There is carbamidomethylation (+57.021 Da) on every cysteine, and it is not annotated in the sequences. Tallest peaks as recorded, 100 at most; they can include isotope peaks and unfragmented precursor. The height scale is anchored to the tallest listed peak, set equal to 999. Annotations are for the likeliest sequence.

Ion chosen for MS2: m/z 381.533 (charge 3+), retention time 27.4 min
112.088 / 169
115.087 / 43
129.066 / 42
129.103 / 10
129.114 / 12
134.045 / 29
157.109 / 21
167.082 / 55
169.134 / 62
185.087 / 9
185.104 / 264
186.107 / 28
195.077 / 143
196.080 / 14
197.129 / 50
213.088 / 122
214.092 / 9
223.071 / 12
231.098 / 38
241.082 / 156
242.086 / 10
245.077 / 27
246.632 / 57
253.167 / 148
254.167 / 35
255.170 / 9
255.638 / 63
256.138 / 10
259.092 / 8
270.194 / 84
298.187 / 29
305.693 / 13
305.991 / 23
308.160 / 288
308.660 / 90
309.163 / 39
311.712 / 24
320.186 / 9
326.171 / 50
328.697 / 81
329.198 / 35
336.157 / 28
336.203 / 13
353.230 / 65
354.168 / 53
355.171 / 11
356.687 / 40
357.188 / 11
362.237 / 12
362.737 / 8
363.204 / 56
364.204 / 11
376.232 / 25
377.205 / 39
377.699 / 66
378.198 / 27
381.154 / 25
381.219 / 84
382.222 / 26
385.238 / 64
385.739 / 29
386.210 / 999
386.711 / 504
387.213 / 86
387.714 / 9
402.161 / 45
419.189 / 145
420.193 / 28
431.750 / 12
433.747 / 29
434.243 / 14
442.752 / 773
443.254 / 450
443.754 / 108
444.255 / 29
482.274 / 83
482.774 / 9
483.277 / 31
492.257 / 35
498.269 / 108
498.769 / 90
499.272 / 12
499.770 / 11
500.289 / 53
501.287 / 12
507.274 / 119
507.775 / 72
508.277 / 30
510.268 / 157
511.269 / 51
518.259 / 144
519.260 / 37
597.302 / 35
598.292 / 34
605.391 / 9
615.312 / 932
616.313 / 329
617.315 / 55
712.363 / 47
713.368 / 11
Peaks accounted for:
386.210: y6++
615.312: y5
442.752: y7++
386.711: y6++ isotope
443.254: y7++ isotope
616.313: y5 isotope
308.160: y5++
112.088: imm R-NH3
510.268: b4-H2O
241.082: b2-H2O
419.189: y3
518.259: y4
507.274: y8++
443.754: y7++ 2nd isotope
498.269: y8-H2O++
308.660: y5++ isotope
498.769: y8-H2O++ isotope
387.213: y6++ 2nd isotope
270.194: int. LR
482.274: int. PVRE
507.775: y8++ isotope
377.699: y6-NH3++
353.230: int. RPV
255.638: b4-H2O++
169.134: int. PV-CO
617.315: y5 2nd isotope
354.168: b3-H2O
511.269: b4-H2O isotope
197.129: int. PV
402.161: y3-NH3
377.205: y6-H2O++
309.163: y5++ 2nd isotope
231.098: a2
519.260: y4 isotope
597.302: y5-H2O
483.277: int. PVRE isotope
508.277: y8++ 2nd isotope
134.045: y1
444.255: y7++ 3rd isotope
433.747: y7-H2O++
420.193: y3 isotope
378.198: y6-NH3++ isotope
245.077: y2-H2O
431.750: b7-H2O++
129.114: imm R
499.272: y8-H2O++ 2nd isotope
355.171: b3-H2O isotope
499.770: y8-H2O++ 3rd isotope
242.086: b2-H2O isotope
256.138: b4-H2O++ isotope
387.714: y6++ 3rd isotope
259.092: b2
Rank 1: EELRPVRED
Certainty: 0.99
Modifications: none | Elemental formula: C47H79N15O18 | Theoretical neutral mass: 1141.5728 Da | Intensity explained: 78% | Bonds covered: 7 of 8 | From protein: Bridging integrator 3 (BIN3, Q9NQY0) | Residues: 163-171 | Precursor neutral mass: 1141.577 Da | Residues the ladder does not order: R7-E8

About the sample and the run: Organism of origin: Homo sapiens. The data were collected using HCD fragmentation.